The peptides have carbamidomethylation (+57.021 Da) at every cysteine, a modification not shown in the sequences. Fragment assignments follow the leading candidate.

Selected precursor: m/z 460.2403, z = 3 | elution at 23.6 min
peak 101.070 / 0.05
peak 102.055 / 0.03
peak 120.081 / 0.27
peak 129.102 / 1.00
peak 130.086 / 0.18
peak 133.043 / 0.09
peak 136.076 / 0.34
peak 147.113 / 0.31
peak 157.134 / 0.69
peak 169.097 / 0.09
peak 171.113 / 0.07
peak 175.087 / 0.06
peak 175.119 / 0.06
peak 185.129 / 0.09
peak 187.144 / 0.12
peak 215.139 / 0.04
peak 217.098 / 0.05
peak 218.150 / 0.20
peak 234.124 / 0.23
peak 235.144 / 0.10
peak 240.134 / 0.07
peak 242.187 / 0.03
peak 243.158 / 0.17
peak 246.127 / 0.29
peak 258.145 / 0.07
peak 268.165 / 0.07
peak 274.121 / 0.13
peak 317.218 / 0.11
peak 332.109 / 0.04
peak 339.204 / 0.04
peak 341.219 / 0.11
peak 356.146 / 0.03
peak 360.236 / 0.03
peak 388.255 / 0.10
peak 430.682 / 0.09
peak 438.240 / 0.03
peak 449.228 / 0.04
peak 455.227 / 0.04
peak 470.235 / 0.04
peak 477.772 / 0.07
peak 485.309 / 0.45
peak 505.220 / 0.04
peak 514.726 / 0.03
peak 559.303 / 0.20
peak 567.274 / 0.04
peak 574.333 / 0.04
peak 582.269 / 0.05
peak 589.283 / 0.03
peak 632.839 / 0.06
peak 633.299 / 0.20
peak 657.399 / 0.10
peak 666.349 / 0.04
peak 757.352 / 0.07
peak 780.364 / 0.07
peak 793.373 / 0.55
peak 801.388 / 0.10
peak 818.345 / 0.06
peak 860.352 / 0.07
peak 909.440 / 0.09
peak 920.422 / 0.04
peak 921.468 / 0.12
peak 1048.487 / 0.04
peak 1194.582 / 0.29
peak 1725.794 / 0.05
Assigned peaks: 101.07 is Q immonium; 102.06 is E immonium; 129.10 is y1-H2O; 130.09 is y1-NH3; 133.04 is C(cam) immonium; 136.08 is Y immonium; 147.11 is y1; 157.13 is a2; 185.13 is b2; 258.15 is y2-NH3; 356.15 is internal PEE; 438.24 is y3; 567.27 is y4; 589.28 is y9-NH3^2+; 793.37 is y6; 921.47 is y7; 1194.58 is y9
Peptide: AICLKPEEYQK (confidence 99%)
Molecular formula: C61H99N15O19S; Monoisotopic mass: 1377.6962 Da; Mass error: +2.1 ppm; Intensity explained: 46%; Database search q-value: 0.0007; Protein match: eIF-2-alpha kinase activator GCN1 (SMACR_07644, A0A8S8ZWV6); Protein positions: 676-686; Species: Sordaria macrospora; Stretches of unproven order: A1-I2, C3-L4, P6-E7, Y9-Q10

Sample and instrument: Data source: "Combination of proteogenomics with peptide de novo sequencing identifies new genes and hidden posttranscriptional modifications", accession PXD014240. The sample was taken from Sordaria macrospora. Conditions of this sample: strain: R19027 (wild type); genotype: wild type; genome: PRJNA391581; material: mycelium; time: 7 days; medium: BMM liquid medium; method: trypsin digestion, pH 8. The proteins had been digested by trypsin.